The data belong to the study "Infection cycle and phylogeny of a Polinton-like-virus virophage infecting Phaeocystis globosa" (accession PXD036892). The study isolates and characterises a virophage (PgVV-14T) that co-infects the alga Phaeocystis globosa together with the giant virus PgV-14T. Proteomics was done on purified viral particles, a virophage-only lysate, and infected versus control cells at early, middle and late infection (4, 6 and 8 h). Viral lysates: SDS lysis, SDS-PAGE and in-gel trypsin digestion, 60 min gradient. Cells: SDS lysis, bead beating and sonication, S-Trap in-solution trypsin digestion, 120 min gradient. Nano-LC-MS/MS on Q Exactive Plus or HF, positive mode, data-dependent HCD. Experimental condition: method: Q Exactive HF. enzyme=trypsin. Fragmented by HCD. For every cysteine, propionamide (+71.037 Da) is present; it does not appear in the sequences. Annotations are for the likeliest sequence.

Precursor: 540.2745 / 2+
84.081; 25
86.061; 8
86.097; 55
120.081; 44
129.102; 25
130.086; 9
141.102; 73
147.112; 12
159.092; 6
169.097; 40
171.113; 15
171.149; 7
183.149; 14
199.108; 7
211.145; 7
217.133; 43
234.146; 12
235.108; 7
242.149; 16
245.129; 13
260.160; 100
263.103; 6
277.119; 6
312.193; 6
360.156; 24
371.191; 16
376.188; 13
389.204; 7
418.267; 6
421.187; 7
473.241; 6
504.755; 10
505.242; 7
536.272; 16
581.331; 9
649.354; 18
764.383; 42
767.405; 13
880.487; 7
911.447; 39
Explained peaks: imm K-17 84.081, imm L/I 86.097, imm F 120.081, y1-18 129.102, y1-17 130.086, a2 141.102, y1 147.112, b2 169.097, internal PF-28 217.133, internal FD-28 235.108, y2-18 242.149, internal PF 245.129, y2 260.160, internal FD 263.103, internal FE 277.119, internal PFD 360.156, y3-18 371.191, internal FDL 376.188, y3 389.204, internal PFDL 473.241, y8^2 504.755, y4 536.272, y5 649.354, y6 764.383, y7 911.447
Rank 1: APFDLFEP(ox)K (high, 90%)
Theoretical neutral mass: 1078.5335 Da
Error: +0.9 ppm
Share of listed intensity explained: 83%
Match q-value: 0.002
Precursor neutral mass: 1078.534 Da
Residues whose order the peaks leave open: none